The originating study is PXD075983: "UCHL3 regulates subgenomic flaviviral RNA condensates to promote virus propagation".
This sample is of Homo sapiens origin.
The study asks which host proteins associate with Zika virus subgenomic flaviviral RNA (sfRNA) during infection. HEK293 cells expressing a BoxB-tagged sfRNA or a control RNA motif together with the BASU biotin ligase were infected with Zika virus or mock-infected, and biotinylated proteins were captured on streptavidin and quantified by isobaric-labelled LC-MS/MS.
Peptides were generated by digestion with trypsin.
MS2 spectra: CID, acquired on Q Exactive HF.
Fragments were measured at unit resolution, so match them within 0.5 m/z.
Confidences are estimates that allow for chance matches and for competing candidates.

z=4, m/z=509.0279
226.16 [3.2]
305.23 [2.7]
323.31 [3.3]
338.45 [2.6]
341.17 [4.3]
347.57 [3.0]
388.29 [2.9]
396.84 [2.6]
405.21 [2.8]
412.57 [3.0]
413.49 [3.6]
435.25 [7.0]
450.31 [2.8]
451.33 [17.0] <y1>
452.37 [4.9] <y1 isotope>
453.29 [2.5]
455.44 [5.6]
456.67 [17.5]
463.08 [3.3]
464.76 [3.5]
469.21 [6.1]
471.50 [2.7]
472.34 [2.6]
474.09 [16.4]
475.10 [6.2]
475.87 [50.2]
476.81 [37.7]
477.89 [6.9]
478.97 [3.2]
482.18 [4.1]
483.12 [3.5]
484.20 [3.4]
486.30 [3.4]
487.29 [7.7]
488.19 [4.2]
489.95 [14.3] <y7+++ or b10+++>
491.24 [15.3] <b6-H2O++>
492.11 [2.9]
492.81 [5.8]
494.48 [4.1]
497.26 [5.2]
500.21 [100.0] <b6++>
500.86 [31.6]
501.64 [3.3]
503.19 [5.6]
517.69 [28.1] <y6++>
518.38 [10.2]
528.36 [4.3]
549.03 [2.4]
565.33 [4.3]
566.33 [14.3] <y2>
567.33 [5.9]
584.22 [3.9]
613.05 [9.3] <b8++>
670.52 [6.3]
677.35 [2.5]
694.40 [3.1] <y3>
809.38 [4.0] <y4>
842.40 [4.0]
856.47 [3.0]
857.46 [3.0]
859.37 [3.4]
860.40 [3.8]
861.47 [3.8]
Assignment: VHDSQK(+304.21)PQDQDK(+304.21)
Est. probability: 0.99
Mods: a TMTpro tag on K6 and a TMTpro tag on K12; Molecular formula: C74[13C]14H143N21[15N]4O29; Theoretical neutral mass: 2032.0835 Da; Precursor error: -0.5 ppm; Bonds covered: 5 of 11; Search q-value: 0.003